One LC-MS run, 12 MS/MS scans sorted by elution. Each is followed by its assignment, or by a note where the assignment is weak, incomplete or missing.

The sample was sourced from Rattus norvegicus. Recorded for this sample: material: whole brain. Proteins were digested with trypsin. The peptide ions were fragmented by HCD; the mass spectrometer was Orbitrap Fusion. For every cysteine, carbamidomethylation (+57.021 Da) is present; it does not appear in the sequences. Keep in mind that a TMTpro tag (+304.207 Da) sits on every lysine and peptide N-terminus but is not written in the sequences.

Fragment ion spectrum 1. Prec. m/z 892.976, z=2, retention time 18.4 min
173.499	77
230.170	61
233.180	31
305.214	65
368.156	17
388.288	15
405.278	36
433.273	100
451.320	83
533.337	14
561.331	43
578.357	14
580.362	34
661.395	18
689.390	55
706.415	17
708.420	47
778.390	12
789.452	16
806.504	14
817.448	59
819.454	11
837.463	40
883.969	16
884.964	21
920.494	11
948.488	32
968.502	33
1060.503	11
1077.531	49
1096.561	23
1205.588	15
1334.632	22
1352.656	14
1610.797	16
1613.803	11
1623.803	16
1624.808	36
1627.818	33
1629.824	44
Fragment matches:
* 451.320 = y1 +K
* 580.362 = y2 +E
* 708.420 = y3 +Q
* 837.463 = y4 +E
* 968.502 = y5 +M
* 1096.561 = y6 +Q
* 433.273 = b1 +Q
* 561.331 = b2 +Q
* 689.390 = b3 +Q
* 817.448 = b4 +Q
* 948.488 = b5 +M
* 1077.531 = b6 +E
* 1205.588 = b7 +Q
* 1334.632 = b8 +E
* 819.454 = y4-H2O
* 1060.503 = b6-NH3
* 405.278 = a1
* 533.337 = a2
* 661.395 = a3
* 789.452 = a4
* 920.494 = a5
* 883.969 = parent-H2O²⁺
* 305.214 = intact tag
Best match: QQQQMEQEK (99%)
Monoisotopic mass: 1783.9384 Da | Order not shown by the fragments: none

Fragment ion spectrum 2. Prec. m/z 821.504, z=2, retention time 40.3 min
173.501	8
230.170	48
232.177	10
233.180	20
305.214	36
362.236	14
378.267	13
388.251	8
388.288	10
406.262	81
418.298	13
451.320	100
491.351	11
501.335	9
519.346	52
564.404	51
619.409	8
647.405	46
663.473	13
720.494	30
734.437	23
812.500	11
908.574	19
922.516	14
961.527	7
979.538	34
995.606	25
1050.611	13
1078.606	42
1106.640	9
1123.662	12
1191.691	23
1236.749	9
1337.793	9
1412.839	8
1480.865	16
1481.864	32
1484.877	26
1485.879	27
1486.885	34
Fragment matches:
* 451.320 = y1 +K
* 564.404 = y2 +I
* 663.473 = y3 +V
* 720.494 = y4 +G
* 908.574 = y6 +ST
* 995.606 = y7 +S
* 1123.662 = y8 +Q
* 1236.749 = y9 +I
* 406.262 = b1 +T
* 519.346 = b2 +I
* 647.405 = b3 +Q
* 734.437 = b4 +S
* 922.516 = b6 +ST
* 979.538 = b7 +G
* 1078.606 = b8 +V
* 1191.691 = b9 +I
* 1106.640 = y8-NH3
* 501.335 = b2-H2O
* 961.527 = b7-H2O
* 378.267 = a1
* 491.351 = a2
* 619.409 = a3
* 1050.611 = a8
* 812.500 = parent-H2O²⁺
* 305.214 = intact tag
Best match: TIQSSTGVIK (99%)
Monoisotopic mass: 1640.9958 Da | Taxon: Rattus norvegicus | Order not shown by the fragments: S5-T6

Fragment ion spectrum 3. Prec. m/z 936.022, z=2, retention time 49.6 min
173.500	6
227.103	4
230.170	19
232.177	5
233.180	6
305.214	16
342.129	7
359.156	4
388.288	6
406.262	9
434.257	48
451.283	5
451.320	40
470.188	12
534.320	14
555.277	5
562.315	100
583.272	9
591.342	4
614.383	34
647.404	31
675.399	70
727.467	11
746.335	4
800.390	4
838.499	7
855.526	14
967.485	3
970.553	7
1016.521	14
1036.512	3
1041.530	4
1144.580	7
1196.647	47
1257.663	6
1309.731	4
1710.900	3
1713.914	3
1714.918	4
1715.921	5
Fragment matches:
* 451.320 = y1 +K
* 614.383 = y2 +Y
* 727.467 = y3 +L
* 855.526 = y4 +Q
* 970.553 = y5 +D
* 1196.647 = y7 +PE
* 1309.731 = y8 +I
* 434.257 = b1 +E
* 562.315 = b2 +Q
* 675.399 = b3 +I
* 1016.521 = b6 +PED
* 1144.580 = b7 +Q
* 1257.663 = b8 +L
* 838.499 = y4-NH3
* 406.262 = a1
* 534.320 = a2
* 647.404 = a3
* 227.103 = internal-PE
* 342.129 = internal-PED
* 470.188 = internal-PEDQ
* 583.272 = internal-PEDQL
* 746.335 = internal-PEDQLY
* 305.214 = intact tag
Best match: EQIPEDQLYK (99%)
Monoisotopic mass: 1870.0333 Da | Taxon: Rattus norvegicus | Order not shown by the fragments: P4-E5

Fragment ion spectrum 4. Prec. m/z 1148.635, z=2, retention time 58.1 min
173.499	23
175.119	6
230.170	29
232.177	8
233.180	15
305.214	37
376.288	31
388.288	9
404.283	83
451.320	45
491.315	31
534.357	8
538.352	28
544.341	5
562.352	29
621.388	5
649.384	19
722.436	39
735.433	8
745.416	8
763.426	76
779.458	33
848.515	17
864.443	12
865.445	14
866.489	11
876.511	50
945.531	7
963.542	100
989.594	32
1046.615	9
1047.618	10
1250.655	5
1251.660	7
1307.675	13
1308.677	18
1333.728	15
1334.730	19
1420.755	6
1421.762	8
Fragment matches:
* 451.320 = y1 +K
* 538.352 = y2 +S
* 722.436 = y4 +PS
* 779.458 = y5 +G
* 866.489 = y6 +S
* 963.542 = y7 +P
* 1250.655 = y10 +TGE
* 1307.675 = y11 +G
* 1420.755 = y12 +L
* 404.283 = b1 +V
* 491.315 = b2 +S
* 562.352 = b3 +A
* 649.384 = b4 +S
* 763.426 = b5 +N
* 876.511 = b6 +I
* 989.594 = b7 +L
* 1046.615 = b8 +G
* 1333.728 = b11 +TGE
* 945.531 = y7-H2O
* 544.341 = b3-H2O
* 745.416 = b5-H2O
* 376.288 = a1
* 534.357 = a3
* 621.388 = a4
* 735.433 = a5
* 848.515 = a6
* 305.214 = intact tag
* 1047.618 = b8 M+1
* 1251.660 = y10 M+1
* 1308.677 = y11 M+1
* 1334.730 = b11 M+1
* 1421.762 = y12 M+1
Best match: VSASNILGTGEPSGPSSK (99%)
Monoisotopic mass: 2295.2567 Da | Taxon: Rattus norvegicus | Order not shown by the fragments: T9-E11, P15-S16

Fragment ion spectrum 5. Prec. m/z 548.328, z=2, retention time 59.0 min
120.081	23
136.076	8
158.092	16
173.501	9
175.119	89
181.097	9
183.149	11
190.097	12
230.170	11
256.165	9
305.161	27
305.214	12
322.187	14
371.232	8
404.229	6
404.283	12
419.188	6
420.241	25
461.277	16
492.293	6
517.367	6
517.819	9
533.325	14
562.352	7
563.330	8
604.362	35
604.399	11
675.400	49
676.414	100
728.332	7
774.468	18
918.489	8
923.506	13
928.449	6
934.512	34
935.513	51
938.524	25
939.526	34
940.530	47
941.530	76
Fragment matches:
* 175.119 = y1 +R
* 322.187 = y2 +F
* 492.293 = y4 +AV
* 563.330 = y5 +A
* 676.414 = y6 +I
* 420.241 = b1 +D
* 533.325 = b2 +I
* 604.362 = b3 +A
* 675.400 = b4 +A
* 774.468 = b5 +V
* 158.092 = y1-NH3
* 305.161 = y2-NH3
* 404.229 = y3-NH3
* 256.165 = internal-IAA
* 120.081 = imm(F)
* 305.214 = intact tag
Best match: DIAAVFR (99%)
Monoisotopic mass: 1094.6409 Da | Taxon: Rattus norvegicus | Order not shown by the fragments: none

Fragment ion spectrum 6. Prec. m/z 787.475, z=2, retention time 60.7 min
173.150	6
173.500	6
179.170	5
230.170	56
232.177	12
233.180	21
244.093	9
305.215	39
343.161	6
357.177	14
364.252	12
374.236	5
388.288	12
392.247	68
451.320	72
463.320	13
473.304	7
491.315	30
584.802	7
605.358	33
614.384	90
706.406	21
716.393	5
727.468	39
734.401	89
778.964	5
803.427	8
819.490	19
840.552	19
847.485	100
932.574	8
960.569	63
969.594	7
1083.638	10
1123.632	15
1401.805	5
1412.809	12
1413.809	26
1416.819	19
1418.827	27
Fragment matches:
* 451.320 = y1 +K
* 614.384 = y2 +Y
* 727.468 = y3 +I
* 840.552 = y4 +L
* 969.594 = y5 +E
* 1083.638 = y6 +N
* 392.247 = b1 +S
* 491.315 = b2 +V
* 605.358 = b3 +N
* 734.401 = b4 +E
* 847.485 = b5 +L
* 960.569 = b6 +I
* 1123.632 = b7 +Y
* 473.304 = b2-H2O
* 716.393 = b4-H2O
* 364.252 = a1
* 463.320 = a2
* 706.406 = a4
* 819.490 = a5
* 932.574 = a6
* 778.964 = parent-NH3²⁺
* 244.093 = internal-NE
* 343.161 = internal-VNE
* 357.177 = internal-NEL
* 305.215 = intact tag
Best match: SVNELIYK (99%)
Monoisotopic mass: 1572.9372 Da | Order not shown by the fragments: none

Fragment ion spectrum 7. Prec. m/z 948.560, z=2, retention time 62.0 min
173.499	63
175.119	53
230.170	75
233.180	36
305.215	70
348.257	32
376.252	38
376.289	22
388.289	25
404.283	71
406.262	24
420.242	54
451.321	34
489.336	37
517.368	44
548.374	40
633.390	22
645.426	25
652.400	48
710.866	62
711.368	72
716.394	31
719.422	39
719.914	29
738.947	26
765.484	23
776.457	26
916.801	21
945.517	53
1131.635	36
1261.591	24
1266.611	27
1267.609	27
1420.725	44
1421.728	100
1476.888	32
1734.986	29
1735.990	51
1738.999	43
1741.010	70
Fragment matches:
* 175.119 = y1 +R
* 719.422 = y6
* 945.517 = y8 +PE
* 1476.888 = y10 +VK
* 738.947 = y10²⁺
* 420.242 = b1 +D
* 719.914 = b7²⁺
* 776.457 = b8²⁺ +L
* 305.215 = intact tag
Best match: DVKPENFLIGR (99%)
Monoisotopic mass: 1895.1126 Da | Order not shown by the fragments: V2-K3, P4-E5, N6-F7, I9-G10

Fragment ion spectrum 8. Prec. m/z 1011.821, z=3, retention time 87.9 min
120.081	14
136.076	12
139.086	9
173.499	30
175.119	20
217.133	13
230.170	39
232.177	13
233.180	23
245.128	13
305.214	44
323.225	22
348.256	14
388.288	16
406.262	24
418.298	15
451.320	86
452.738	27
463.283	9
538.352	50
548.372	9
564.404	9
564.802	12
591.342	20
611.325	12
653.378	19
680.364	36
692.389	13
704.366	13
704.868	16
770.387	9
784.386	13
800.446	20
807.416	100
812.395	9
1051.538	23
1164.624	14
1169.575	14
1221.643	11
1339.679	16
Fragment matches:
* 451.320 = y1 +K
* 538.352 = y2 +S
* 653.378 = y3 +D
* 800.446 = y4 +F
* 406.262 = b1 +T
* 463.283 = b2 +G
* 591.342 = b3 +Q
* 692.389 = b4 +T
* 807.416 = b5 +D
* 1051.538 = b7 +PF
* 1164.624 = b8 +L
* 1221.643 = b9 +G
* 1169.575 = y9-CH4SO
* 1339.679 = y11-CH4SO
* 217.133 = internal-PF-CO
* 245.128 = internal-PF
* 120.081 = imm(F)
* 305.214 = intact tag
Best match: TGQTDPFLGMMM(ox)GLGGGM(ox)DFDSK (20%); alternatively TGQTDPFLGMM(ox)MGLGGGM(ox)DFDSK (20%); alternatively TGQTDPFLGM(ox)MMGLGGGM(ox)DFDSK (15%); alternatively TGQTDPFLGMM(ox)M(ox)GLGGGMDFDSK (10%); alternatively none of these (35%)

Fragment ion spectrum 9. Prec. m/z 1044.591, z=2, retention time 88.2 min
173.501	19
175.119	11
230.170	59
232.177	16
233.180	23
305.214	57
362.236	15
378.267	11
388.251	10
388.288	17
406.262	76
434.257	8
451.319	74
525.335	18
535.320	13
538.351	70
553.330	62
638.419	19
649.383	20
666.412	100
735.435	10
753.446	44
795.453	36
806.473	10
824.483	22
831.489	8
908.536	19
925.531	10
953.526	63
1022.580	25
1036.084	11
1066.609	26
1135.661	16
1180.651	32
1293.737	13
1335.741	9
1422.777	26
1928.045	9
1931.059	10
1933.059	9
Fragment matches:
* 451.319 = y1 +K
* 538.351 = y2 +S
* 795.453 = y4 +EQ
* 908.536 = y5 +L
* 1022.580 = y6 +N
* 1135.661 = y7 +L
* 1335.741 = y9 +AE
* 406.262 = b1 +T
* 553.330 = b2 +F
* 666.412 = b3 +L
* 753.446 = b4 +S
* 824.483 = b5 +A
* 953.526 = b6 +E
* 1066.609 = b7 +L
* 1180.651 = b8 +N
* 1293.737 = b9 +L
* 1422.777 = b10 +E
* 649.383 = y3-NH3
* 535.320 = b2-H2O
* 735.435 = b4-H2O
* 806.473 = b5-H2O
* 378.267 = a1
* 525.335 = a2
* 638.419 = a3
* 925.531 = a6
* 1036.084 = parent-NH3²⁺
* 305.214 = intact tag
Best match: TFLSAELNLEQSK (99%)
Monoisotopic mass: 2087.1760 Da | Taxon: Rattus norvegicus | Order not shown by the fragments: none

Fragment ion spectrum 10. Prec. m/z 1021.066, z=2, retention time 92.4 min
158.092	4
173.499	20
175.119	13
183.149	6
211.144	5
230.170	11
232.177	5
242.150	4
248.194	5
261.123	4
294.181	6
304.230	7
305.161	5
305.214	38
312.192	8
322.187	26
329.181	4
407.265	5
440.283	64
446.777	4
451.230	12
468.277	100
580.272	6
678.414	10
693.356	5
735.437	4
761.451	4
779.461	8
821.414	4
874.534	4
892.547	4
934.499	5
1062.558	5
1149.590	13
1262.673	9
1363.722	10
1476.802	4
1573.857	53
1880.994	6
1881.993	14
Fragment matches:
* 175.119 = y1 +R
* 322.187 = y2 +F
* 451.230 = y3 +E
* 580.272 = y4 +E
* 693.356 = y5 +I
* 821.414 = y6 +Q
* 934.499 = y7 +L
* 1062.558 = y8 +Q
* 1149.590 = y9 +S
* 1262.673 = y10 +I
* 1363.722 = y11 +T
* 1476.802 = y12 +L
* 1573.857 = y13 +P
* 468.277 = b1 +Y
* 678.414 = b3 +PL
* 779.461 = b4 +T
* 892.547 = b5 +I
* 158.092 = y1-NH3
* 305.161 = y2-NH3
* 761.451 = b4-H2O
* 874.534 = b5-H2O
* 440.283 = a1
* 183.149 = internal-PL-CO
* 211.144 = internal-PL
* 242.150 = internal-QL
* 294.181 = internal-PLT-H2O
* 312.192 = internal-PLT
* 329.181 = internal-ISQ
* 305.214 = intact tag
Best match: YPLTISQLQIEEFR (99%)
Monoisotopic mass: 2040.1216 Da | Taxon: Rattus norvegicus | Order not shown by the fragments: none

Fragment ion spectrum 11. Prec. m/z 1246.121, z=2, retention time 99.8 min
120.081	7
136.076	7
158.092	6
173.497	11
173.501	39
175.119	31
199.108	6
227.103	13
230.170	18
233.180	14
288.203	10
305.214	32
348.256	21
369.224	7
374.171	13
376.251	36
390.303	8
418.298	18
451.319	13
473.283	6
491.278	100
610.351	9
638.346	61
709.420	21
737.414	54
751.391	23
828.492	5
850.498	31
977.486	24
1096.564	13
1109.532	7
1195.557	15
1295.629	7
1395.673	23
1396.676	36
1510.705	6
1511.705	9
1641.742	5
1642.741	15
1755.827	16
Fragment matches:
* 175.119 = y1 +R
* 288.203 = y2 +L
* 473.283 = y4 +AN
* 751.391 = y6 +FM
* 977.486 = y8 +PE
* 1195.557 = y10 +SM
* 1395.673 = y12 +TV
* 1510.705 = y13 +D
* 1641.742 = y14 +M
* 376.251 = b1 +A
* 491.278 = b2 +D
* 638.346 = b3 +F
* 737.414 = b4 +V
* 850.498 = b5 +L
* 1096.564 = b7 +MD
* 158.092 = y1-NH3
* 348.256 = a1
* 610.351 = a3
* 709.420 = a4
* 199.108 = internal-PE-CO
* 227.103 = internal-PE
* 374.171 = internal-PEF
* 120.081 = imm(F)
* 305.214 = intact tag
* 1396.676 = y12 M+1
* 1511.705 = y13 M+1
Best match: ADFVLMDTVSMPEFMANLR (99%)
Monoisotopic mass: 2490.2282 Da | Taxon: Rattus norvegicus | Order not shown by the fragments: T8-V9, S10-M11, P12-E13, F14-M15, A16-N17

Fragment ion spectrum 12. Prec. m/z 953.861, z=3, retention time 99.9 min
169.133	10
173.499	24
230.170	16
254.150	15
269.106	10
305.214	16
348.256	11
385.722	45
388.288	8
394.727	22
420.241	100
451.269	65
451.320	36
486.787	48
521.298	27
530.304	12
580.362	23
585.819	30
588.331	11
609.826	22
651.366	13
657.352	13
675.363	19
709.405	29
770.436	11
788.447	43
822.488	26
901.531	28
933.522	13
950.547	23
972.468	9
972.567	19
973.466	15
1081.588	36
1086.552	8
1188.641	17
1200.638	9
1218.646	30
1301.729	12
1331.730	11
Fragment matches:
* 451.320 = y1 +K
* 580.362 = y2 +E
* 709.405 = y3 +E
* 822.488 = y4 +L
* 950.547 = y5 +Q
* 1081.588 = y6 +M
* 1218.646 = y7 +H
* 609.826 = y7²⁺
* 1331.730 = y8 +L
* 420.241 = b1 +D
* 588.331 = b3 +PA
* 675.363 = b4 +S
* 788.447 = b5 +L
* 901.531 = b6 +L
* 972.567 = b7 +A
* 1188.641 = b9 +SE
* 1301.729 = b10 +L
* 933.522 = y5-NH3
* 1200.638 = y7-H2O
* 657.352 = b4-H2O
* 770.436 = b5-H2O
* 269.106 = internal-HM
* 305.214 = intact tag
Best match: DPASLLASELVQLHMQLEEK (99%)
Monoisotopic mass: 2858.5709 Da | Order not shown by the fragments: P2-A3, S8-E9, V11-Q12